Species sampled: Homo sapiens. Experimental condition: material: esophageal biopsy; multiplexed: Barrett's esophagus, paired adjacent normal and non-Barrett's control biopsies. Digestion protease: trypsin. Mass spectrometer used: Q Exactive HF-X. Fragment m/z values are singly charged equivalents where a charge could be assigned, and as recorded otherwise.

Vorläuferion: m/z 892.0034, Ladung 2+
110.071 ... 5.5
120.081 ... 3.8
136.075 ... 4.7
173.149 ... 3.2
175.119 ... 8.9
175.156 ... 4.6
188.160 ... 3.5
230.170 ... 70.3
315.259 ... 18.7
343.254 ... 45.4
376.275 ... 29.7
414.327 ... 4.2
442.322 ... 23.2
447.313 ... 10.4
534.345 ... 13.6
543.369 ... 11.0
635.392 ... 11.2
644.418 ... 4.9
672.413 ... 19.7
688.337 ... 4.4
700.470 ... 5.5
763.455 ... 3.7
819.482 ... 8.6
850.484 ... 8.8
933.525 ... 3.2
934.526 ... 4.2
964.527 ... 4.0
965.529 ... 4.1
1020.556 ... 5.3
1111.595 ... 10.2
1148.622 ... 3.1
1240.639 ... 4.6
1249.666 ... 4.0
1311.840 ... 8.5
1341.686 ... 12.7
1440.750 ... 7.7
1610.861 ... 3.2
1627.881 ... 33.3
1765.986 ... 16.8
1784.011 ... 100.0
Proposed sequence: [TMT6plex]-LVTEFNSQTSAK[TMT6plex]
Posterior probability: 99%
Other possibilities: none in contention
PTMs: a TMT 6/10/11-plex tag on the N-terminus and a TMT 6/10/11-plex tag on K12 | Molecular formula: C73[13C]8H133N17[15N]2O25 | Error: -0.4 ppm | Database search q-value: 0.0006 | Protein match: Protein disulfide-isomerase A2 (PDIA2, Q13087) | Precursor neutral mass: 1781.992 Da | Order not shown by the fragments: none
Fragment assignments: [(376.275, "y1"), (447.313, "y2"), (534.345, "y3"), (635.392, "y4"), (763.455, "y5"), (850.484, "y6"), (964.527, "y7"), (1111.595, "y8"), (1240.639, "y9"), (1341.686, "y10"), (1440.750, "y11"), (343.254, "b1"), (442.322, "b2"), (543.369, "b3"), (672.413, "b4"), (819.482, "b5"), (933.525, "b6"), (1020.556, "b7"), (1148.622, "b8"), (1249.666, "b9"), (315.259, "a1"), (414.327, "a2"), (644.418, "a4"), (120.081, "immonium F"), (230.170, "whole tag"), (965.529, "y7 M+1")]